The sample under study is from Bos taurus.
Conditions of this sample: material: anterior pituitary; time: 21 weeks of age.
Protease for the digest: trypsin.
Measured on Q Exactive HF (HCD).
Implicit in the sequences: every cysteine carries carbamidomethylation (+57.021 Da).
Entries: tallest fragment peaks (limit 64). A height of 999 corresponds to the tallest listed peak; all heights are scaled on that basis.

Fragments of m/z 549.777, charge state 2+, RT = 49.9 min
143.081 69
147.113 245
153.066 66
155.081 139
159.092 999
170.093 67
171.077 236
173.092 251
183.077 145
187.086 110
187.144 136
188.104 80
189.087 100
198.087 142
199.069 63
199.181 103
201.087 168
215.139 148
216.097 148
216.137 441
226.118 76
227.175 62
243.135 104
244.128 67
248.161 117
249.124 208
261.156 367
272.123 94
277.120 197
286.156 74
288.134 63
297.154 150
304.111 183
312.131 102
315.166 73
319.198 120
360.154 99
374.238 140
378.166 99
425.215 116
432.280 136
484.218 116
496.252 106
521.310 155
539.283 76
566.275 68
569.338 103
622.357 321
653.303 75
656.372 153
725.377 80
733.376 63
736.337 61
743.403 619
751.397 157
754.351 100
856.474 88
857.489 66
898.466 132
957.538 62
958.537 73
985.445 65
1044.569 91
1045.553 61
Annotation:
147.113 → y1+
261.156 → y2+
374.238 → y3+
521.310 → y4+
622.357 → y5+
751.397 → y6+
898.466 → y7+
201.087 → b2+
244.128 → y2-NH3+
183.077 → b2-H2O+
173.092 → a2+
360.154 → internal FET-H2O
378.166 → internal FET
Interpretation: EAFETFINK
Conf.: 0.99
Modified residues: none
Molecular formula: C51H75N11O16
Explained intensity: 25%
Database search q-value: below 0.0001
Species: Bos taurus
Precursor neutral mass: 1097.539 Da
Residues whose order the peaks leave open: E1-A2